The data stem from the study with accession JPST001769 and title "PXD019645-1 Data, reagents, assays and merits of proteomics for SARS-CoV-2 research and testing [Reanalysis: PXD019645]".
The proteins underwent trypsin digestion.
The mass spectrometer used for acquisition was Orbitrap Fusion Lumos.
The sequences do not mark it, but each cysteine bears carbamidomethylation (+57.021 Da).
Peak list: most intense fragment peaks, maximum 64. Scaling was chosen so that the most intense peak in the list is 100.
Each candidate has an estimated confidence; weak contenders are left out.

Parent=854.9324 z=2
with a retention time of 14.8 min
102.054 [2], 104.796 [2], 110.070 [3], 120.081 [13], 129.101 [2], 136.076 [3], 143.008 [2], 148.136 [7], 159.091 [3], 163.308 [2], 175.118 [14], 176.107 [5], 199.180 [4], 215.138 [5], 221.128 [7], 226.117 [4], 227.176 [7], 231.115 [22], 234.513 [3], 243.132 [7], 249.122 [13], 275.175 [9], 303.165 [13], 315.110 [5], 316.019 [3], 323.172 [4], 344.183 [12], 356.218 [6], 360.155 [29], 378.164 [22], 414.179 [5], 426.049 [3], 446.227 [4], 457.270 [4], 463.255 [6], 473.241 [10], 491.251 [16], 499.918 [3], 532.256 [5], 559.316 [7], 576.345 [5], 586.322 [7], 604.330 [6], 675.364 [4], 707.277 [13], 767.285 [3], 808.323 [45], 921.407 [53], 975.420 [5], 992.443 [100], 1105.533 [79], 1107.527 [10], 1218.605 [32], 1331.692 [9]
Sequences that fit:
1. FTELLLAITNCEER, 0.99
Mods: only the fixed ones; Backbone bonds with an ion: 9 of 13; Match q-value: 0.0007; Precursor neutral mass: 1707.850 Da; Residues whose order the peaks leave open: F1-T2, N10-E13
Identified fragments: 102.054: imm(E) | 120.081: imm(F) | 175.118: y1 | 199.180: int LL-CO | 215.138: int IT | 221.128: a2 | 227.176: int LL | 231.115: b2-H2O | 243.132: int EL | 249.122: b2 | 344.183: int TEL | 356.218: int ELL | 360.155: b3-H2O | 378.164: b3 | 463.255: a4 | 473.241: b4-H2O | 491.251: b4 | 586.322: b5-H2O | 604.330: b5 | 707.277: y5 | 808.323: y6 | 921.407: y7 | 975.420: y8-NH3 | 992.443: y8 | 1105.533: y9 | 1218.605: y10 | 1331.692: y11